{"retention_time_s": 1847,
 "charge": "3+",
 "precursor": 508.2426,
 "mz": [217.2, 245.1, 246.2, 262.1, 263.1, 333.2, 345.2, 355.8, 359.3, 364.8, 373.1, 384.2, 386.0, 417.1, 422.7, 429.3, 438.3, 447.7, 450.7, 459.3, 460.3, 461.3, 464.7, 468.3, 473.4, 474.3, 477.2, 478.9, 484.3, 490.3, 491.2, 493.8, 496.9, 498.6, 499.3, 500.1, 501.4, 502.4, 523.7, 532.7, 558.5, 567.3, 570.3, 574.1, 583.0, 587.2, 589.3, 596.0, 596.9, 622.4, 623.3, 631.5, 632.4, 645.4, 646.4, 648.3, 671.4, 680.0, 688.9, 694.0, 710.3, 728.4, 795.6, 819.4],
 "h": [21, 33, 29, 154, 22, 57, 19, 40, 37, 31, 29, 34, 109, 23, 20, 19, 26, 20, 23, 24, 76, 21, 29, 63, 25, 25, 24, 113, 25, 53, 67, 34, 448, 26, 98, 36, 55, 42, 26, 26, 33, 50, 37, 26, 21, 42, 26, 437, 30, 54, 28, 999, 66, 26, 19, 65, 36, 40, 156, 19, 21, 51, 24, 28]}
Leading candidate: FNAGEGKDDETLAR (99%)
Modifications: none; Chemical formula: C63H99N19O25; Calculated monoisotopic mass: 1521.7059 Da; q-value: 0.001; Species: Acidithiobacillus caldus; Order not fixed by the main ion series: F1-N2, G4-D9, L12-R14
Peak annotations:
- 359.3: y3
- 460.3: y4
- 589.3: y5
- 596.0: y11(2+)
- 631.5: y12(2+)
- 262.1: b2
- 333.2: b3
- 461.3: y4 M+1

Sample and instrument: Organism: Acidithiobacillus caldus. Sample details: strain: DSM 8584; genome: GCF_000175575.2; setting: axenic continuous culture, 38 °C; medium: Mackintosh basal salt medium with 5 mM potassium tetrathionate, pH 2.0. The proteins underwent trypsin digestion. Note that the data were acquired on LTQ Orbitrap Elite with CID fragmentation. Expect fragment mass errors of up to 0.5 m/z.